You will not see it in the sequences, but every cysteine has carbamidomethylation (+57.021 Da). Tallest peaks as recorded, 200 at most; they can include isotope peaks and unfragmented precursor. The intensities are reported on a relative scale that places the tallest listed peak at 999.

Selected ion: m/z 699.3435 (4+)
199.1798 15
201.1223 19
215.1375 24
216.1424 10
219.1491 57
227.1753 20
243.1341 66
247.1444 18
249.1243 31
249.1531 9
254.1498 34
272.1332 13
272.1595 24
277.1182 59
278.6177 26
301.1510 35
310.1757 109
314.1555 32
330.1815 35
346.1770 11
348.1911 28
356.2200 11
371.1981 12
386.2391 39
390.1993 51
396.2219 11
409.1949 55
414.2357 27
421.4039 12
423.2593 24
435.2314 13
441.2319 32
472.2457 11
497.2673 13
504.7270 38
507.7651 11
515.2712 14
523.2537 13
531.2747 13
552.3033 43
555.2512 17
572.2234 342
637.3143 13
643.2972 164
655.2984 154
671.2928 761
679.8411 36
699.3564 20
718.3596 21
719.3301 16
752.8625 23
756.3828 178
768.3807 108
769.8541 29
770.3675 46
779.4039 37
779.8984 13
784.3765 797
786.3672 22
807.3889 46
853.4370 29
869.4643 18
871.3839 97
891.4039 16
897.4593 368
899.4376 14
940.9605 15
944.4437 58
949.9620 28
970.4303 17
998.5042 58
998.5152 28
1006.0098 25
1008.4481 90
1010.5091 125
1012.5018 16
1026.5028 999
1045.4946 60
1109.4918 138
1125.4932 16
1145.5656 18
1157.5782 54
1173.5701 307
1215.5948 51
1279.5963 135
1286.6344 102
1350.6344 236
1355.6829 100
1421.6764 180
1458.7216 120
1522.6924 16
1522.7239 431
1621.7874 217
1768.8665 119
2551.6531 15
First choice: RDHM[Dioxidation]VLLEFVTAAGITHGM[Oxidation]DELYK
Conf.: 0.90
Could also be: nothing close
Mods: dioxidation on M4 and oxidation on M19 | Chemical formula: C122H192N32O39S2 | Share of listed intensity explained: 85% | Cleavages seen: 18 of 23 | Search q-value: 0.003 | Protein match: Green fluorescent protein (GFP, P42212) | Protein positions: 215-238 | Protein's organism: Aequorea victoria | Stretches of unproven order: R1-D2, G14-I15, G18-D20, Y23-K24
Peak identities:
| m/z | ion |
|---|---|
| 199.18 | internal LL-CO |
| 201.12 | internal VT |
| 215.14 | internal IT |
| 219.15 | internal FV-CO |
| 227.18 | internal LL |
| 243.13 | internal LE |
| 247.14 | internal FV |
| 249.12 | internal EF-CO |
| 254.15 | internal VTA-H2O |
| 272.13 | b2 |
| 272.16 | internal VTA |
| 277.12 | internal EF |
| 301.15 | internal TAAG |
| 310.18 | y2 |
| 330.18 | internal FVT-H2O |
| 348.19 | internal FVT |
| 356.22 | internal LLE |
| 390.20 | internal LEF |
| 409.19 | b3 |
| 423.26 | y3 |
| 504.73 | y8²⁺ |
| 523.25 | y9-CH4SO²⁺ |
| 552.30 | y4 |
| 555.25 | y9²⁺ |
| 572.22 | b4 |
| 643.30 | a5 |
| 671.29 | b5 |
| 752.86 | y14-H2O²⁺ |
| 756.38 | a6 |
| 784.38 | b6 |
| 807.39 | y7-CH4SO |
| 869.46 | a7 |
| 871.38 | y7 |
| 897.46 | b7 |
| 944.44 | y8-CH4SO |
| 998.50 | a8 |
| 1008.45 | y8 |
| 1026.50 | b8 |
| 1045.49 | y9-CH4SO |
| 1109.49 | y9 |
| 1173.57 | b9 |
| 1215.59 | y11-CH4SO |
| 1279.60 | y11 |
| 1286.63 | y12-CH4SO |
| 1350.63 | y12 |
| 1355.68 | b11-H2O |
| 1421.68 | y13 |
| 1458.72 | y14-CH4SO |
| 1522.72 | y14 |
| 1621.79 | y15 |
| 1768.87 | y16 |

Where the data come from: The analysed material came from Flavobacterium johnsoniae. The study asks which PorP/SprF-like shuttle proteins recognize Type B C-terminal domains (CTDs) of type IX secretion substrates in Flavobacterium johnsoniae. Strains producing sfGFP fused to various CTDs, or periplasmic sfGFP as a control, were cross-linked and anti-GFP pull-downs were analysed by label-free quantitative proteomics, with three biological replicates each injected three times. Recorded for this sample: strain: CJ1827 (streptomycin-resistant derivative of ATCC 17061); material: cell lysate; medium: Casitone Yeast Extract (CYE); extract: anti-GFP co-immunoprecipitation after DSSO cross-linking. The digesting enzyme was trypsin. Instrument used: Q Exactive Plus. The peak lists were processed by MaxQuant, which moves fragments of known charge to their 1+ m/z.